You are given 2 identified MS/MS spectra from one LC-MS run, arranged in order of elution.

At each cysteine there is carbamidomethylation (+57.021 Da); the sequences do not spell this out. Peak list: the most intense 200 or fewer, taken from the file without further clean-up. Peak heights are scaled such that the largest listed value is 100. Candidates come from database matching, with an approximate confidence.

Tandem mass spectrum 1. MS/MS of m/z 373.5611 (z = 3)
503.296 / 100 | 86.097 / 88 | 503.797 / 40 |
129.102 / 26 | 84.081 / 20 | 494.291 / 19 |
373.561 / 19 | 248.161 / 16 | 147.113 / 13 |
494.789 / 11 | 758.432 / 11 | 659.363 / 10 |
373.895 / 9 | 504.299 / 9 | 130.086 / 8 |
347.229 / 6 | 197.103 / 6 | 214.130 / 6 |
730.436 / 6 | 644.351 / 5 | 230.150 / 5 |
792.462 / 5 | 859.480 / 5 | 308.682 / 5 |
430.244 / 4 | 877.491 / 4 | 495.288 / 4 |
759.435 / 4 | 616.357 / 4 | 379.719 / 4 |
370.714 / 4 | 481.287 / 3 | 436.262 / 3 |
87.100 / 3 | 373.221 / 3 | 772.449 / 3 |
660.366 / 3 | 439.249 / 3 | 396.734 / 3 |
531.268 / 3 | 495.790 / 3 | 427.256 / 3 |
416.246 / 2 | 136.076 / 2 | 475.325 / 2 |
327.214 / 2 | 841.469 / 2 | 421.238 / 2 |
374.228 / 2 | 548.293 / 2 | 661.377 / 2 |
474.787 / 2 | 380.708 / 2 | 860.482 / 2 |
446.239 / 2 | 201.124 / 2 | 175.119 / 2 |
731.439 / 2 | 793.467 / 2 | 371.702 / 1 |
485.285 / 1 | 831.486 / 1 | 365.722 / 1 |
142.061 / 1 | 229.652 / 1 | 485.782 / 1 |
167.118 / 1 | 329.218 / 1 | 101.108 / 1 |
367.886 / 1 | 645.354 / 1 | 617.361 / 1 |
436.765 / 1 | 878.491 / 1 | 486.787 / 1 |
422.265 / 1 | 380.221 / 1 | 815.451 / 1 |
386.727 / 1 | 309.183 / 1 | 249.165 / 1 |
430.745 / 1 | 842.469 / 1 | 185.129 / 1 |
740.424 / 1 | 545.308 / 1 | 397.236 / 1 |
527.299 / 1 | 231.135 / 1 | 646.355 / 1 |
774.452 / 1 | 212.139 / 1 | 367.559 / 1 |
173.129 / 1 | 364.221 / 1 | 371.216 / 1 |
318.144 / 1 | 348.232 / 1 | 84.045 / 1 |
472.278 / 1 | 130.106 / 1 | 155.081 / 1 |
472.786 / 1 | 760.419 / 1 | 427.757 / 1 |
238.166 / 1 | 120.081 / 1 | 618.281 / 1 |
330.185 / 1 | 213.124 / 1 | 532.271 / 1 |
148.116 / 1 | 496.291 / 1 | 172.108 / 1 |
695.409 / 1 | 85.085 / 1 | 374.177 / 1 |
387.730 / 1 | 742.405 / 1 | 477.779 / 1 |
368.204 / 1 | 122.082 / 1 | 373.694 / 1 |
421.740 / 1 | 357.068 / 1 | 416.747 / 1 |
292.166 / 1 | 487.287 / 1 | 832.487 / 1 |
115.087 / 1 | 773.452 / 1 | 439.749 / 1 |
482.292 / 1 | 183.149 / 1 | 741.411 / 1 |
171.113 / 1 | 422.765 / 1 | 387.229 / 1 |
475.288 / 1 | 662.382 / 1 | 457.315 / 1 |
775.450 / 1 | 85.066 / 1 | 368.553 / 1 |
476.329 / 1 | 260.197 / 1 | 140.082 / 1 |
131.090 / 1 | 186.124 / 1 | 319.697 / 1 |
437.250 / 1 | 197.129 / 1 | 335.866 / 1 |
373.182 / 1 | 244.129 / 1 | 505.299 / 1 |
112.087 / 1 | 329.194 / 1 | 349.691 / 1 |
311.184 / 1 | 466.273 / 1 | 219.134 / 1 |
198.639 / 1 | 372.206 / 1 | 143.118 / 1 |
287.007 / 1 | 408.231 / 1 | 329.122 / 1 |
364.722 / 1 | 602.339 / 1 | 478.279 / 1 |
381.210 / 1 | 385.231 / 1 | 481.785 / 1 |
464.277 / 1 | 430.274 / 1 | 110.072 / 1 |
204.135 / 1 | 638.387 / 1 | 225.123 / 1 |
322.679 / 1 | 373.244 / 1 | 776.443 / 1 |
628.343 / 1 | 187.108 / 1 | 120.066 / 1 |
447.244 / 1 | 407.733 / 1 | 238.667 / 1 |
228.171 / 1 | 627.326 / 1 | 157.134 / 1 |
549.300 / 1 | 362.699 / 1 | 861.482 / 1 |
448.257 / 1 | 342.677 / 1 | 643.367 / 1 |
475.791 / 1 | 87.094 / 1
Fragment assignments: y1 = 147.113 | y2 = 248.161 | y3 = 347.229 | y4 = 475.325 | y4++ = 238.166 | y5 = 638.387 | y5++ = 319.697 | y6 = 695.409 | y7 = 792.462 | y7++ = 396.734 | y8++ = 474.787 | y9++ = 503.296 | y9+++ = 335.866 | b2 = 171.113 | b3 = 327.214 | b5 = 481.287 | b6 = 644.351 | b6++ = 322.679 | b7 = 772.449 | b7++ = 386.727 | b8++ = 436.262 | y1-H2O = 129.102 | y1-NH3 = 130.086 | y2-H2O = 230.150 | y2-NH3 = 231.135 | y3-H2O = 329.218 | y4-H2O = 457.315 | y4-NH3++ = 229.652 | y5-NH3++ = 311.184 | y7-H2O = 774.452 | y8-NH3++ = 466.273 | y9-H2O++ = 494.291 | b6-NH3 = 627.326 | b8-H2O++ = 427.256 | b9-H2O++ = 477.779 | a2 = 143.118 | a6 = 616.357 | p-H2O+++ = 367.559 | p-NH3+++ = 367.886 | p+++ = 373.561 | int(PG) = 155.081 | int(VT-CO) = 173.129 | int(VT) = 201.124 | int(GR) = 214.130 | int(KV) = 228.171 | int(YK) = 292.166 | int(PGY) = 318.144 | int(GRPG) = 368.204 | int(PGYK) = 446.239 | int(GYKV) = 448.257 | int(PGYKV) = 545.308 | int(PGYKVT) = 646.355 | imm. K-NH3 = 84.081 | imm. L/I = 86.097 | imm. K = 101.108 | imm. R-NH3 = 112.087 | imm. Y = 136.076 | imm. K-NH3 M+1 = 85.085 | imm. L/I M+1 = 87.100 | y1-H2O M+1 = 130.106 | y1-NH3 M+1 = 131.090 | y1 M+1 = 148.116 | y4++ M+1 = 238.667 | y2 M+1 = 249.165 | y3 M+1 = 348.232 | p+++ M+1 = 373.895 | p+++ M+2 = 374.228 | b7++ M+1 = 387.229 | y7++ M+1 = 397.236 | b8-H2O++ M+1 = 427.757 | b8++ M+1 = 436.765 | int(PGYK) M+1 = 447.244 | y8++ M+1 = 475.288 | y8++ M+2 = 475.791 | y4 M+1 = 476.329 | b9-H2O++ M+1 = 478.279 | b5 M+1 = 482.292 | y9-H2O++ M+1 = 494.789 | y9-H2O++ M+2 = 495.288 | y9-H2O++ M+3 = 495.790 | y9++ M+1 = 503.797 | y9++ M+2 = 504.299 | a6 M+1 = 617.361 | b6 M+1 = 645.354 | b7 M+1 = 773.452 | y7-H2O M+1 = 775.450 | y7 M+1 = 793.467
Top hit: IGRPGYKVTK (firm)
Error: +0.6 ppm | Share of listed intensity explained: 77% | Backbone bonds with an ion: 9 of 9

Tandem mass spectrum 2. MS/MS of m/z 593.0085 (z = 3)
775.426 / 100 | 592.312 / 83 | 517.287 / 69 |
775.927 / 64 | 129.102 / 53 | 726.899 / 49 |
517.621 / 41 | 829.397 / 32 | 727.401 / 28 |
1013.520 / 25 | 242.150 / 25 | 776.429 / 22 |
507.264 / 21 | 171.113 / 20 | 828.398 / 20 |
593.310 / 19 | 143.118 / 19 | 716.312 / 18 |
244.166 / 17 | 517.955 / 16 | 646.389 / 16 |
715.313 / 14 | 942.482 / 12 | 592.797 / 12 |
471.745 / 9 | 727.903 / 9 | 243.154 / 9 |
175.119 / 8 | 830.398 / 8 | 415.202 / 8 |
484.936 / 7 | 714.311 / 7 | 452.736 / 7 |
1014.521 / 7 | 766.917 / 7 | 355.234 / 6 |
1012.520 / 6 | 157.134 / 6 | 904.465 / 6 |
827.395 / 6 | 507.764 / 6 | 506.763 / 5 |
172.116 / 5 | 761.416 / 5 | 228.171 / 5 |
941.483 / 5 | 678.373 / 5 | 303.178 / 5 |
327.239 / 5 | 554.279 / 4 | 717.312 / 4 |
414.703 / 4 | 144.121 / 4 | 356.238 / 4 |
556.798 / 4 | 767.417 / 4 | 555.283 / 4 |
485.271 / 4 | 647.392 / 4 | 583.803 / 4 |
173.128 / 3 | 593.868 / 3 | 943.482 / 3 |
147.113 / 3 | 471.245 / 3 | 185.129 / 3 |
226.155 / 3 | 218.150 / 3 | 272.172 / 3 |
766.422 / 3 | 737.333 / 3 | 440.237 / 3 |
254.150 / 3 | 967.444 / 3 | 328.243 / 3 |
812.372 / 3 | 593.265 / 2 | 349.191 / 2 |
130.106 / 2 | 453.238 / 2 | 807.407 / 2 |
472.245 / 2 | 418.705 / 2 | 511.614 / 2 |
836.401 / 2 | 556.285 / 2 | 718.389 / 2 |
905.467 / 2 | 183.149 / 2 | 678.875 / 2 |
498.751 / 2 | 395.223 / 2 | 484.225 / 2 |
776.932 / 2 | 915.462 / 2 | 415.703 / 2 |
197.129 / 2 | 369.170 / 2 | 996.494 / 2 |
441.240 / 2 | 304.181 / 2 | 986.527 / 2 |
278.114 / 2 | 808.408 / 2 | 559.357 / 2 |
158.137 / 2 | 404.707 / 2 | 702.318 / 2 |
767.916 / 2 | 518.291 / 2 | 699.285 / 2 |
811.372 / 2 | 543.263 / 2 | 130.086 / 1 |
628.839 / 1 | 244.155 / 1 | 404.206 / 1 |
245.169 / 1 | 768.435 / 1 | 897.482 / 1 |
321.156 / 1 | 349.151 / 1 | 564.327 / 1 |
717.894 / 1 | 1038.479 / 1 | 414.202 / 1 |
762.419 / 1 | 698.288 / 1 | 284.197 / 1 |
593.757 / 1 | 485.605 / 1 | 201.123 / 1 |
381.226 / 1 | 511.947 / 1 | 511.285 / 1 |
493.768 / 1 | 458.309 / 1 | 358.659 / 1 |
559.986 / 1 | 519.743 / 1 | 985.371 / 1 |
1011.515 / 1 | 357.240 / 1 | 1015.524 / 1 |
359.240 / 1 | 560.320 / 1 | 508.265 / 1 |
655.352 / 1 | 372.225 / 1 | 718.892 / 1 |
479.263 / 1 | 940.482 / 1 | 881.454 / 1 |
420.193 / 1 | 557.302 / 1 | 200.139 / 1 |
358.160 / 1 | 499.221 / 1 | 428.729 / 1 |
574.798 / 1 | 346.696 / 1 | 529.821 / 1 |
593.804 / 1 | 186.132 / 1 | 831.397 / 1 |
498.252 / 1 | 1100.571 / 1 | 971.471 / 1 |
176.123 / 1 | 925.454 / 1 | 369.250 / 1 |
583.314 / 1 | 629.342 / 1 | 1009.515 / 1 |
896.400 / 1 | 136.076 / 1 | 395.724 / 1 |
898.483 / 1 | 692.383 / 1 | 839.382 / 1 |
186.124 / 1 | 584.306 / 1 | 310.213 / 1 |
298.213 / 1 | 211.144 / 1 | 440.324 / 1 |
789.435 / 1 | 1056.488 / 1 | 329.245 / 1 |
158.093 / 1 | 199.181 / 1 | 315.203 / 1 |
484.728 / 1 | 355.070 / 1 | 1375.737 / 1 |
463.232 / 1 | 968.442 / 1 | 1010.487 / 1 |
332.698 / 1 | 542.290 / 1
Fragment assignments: y1 = 175.119 | y3 = 359.240 | y4 = 458.309 | y5 = 559.357 | y6 = 646.389 | y7 = 761.416 | y9 = 986.527 | y9++ = 493.768 | y10 = 1100.571 | y11++ = 628.839 | y12++ = 678.373 | y13++ = 726.899 | y13+++ = 484.936 | y14++ = 775.426 | y14+++ = 517.287 | y15+++ = 559.986 | b2 = 228.171 | y1-NH3 = 158.093 | y13-H2O++ = 717.894 | y13-NH3++ = 718.389 | y14-NH3++ = 766.917 | b2-NH3 = 211.144 | int(VLA) = 284.197 | int(PPVRN) = 564.327 | int(PVRNPQ) = 692.383 | y1 M+1 = 176.123 | y13+++ M+1 = 485.271 | y13+++ M+2 = 485.605 | y14+++ M+1 = 517.621 | y14+++ M+2 = 517.955 | y14+++ M+3 = 518.291 | y15+++ M+1 = 560.320 | y11++ M+1 = 629.342 | y6 M+1 = 647.392 | y12++ M+1 = 678.875 | y13-NH3++ M+1 = 718.892 | y13++ M+1 = 727.401 | y13++ M+2 = 727.903 | y7 M+1 = 762.419 | y14-NH3++ M+1 = 767.417 | y14-NH3++ M+2 = 767.916 | y14++ M+1 = 775.927 | y14++ M+2 = 776.429 | y14++ M+3 = 776.932
Top hit: VKPPVRNPQN[Deamidated]STVLAR (firm)
Error: +1.7 ppm | Share of listed intensity explained: 41% | Backbone bonds with an ion: 13 of 15

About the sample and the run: In terms of species, the sample is from Homo sapiens. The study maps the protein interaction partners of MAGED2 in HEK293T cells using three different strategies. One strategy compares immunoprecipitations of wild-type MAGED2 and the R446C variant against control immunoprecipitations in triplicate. Sample conditions: strain: HEK293T; material: cells; treatment: control immunoprecipitation. Protease used: trypsin. These are HCD spectra.